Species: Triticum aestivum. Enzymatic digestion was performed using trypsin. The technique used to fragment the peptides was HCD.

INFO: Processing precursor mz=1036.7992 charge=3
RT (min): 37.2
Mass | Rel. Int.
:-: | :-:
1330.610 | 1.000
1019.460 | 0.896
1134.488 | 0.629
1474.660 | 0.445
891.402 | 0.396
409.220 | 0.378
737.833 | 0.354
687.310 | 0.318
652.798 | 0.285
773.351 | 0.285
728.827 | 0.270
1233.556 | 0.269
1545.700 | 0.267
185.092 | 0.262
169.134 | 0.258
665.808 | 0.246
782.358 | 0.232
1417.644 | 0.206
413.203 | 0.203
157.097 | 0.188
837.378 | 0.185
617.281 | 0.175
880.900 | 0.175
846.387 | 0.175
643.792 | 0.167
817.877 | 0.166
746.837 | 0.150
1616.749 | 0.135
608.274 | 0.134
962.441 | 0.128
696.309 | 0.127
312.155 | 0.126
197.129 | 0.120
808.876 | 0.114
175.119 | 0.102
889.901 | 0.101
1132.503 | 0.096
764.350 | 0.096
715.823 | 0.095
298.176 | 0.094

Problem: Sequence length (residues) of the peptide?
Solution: The peptide is 31 residues long.

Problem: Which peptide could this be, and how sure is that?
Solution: SPLDTEGHGTHTASTAAGSPVDGAGFYDYAR (very strong, 99%)

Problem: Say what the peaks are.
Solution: 157.097 = a2+, 169.134 = int(PV-CO), 175.119 = y1+, 185.092 = b2+, 197.129 = int(PV), 298.176 = b3+, 312.155 = int(PVD), 409.220 = y3+, 413.203 = b4+, 608.274 = b12-H2O++, 617.281 = b12++, 643.792 = b13-H2O++, 652.798 = b13++, 665.808 = y12++, 687.310 = y5+, 696.309 = b14++, 728.827 = y14-H2O++, 737.833 = y14++, 746.837 = b15++, 764.350 = y15-H2O++, 773.351 = y15++, 782.358 = b16++, 808.876 = y16++, 817.877 = b17++, 837.378 = b8+, 846.387 = b18++, 880.900 = b19-H2O++, 889.901 = b19++, 891.402 = y7+, 962.441 = y8+, 1019.460 = y9+, 1132.503 = b11+, 1134.488 = y10+, 1233.556 = b12+, 1330.610 = y12+, 1417.644 = y13+, 1474.660 = y14+, 1545.700 = y15+, 1616.749 = y16+